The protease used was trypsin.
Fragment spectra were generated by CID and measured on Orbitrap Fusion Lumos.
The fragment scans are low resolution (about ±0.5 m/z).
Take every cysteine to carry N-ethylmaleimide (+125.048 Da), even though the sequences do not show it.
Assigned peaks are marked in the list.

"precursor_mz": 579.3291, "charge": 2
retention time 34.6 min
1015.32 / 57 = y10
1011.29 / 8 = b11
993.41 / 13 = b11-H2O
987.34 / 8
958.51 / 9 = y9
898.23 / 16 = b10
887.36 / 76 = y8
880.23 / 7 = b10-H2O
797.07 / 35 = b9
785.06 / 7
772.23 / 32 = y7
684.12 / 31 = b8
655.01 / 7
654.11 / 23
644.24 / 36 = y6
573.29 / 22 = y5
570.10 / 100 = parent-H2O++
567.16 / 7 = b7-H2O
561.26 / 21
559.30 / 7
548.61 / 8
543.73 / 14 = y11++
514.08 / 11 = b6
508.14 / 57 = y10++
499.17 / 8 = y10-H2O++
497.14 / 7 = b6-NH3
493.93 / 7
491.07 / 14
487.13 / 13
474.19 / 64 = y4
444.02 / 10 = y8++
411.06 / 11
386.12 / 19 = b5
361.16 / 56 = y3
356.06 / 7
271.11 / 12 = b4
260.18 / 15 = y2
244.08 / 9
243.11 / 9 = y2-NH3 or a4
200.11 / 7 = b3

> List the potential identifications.
AAGADQAVLTLK
Conf.: high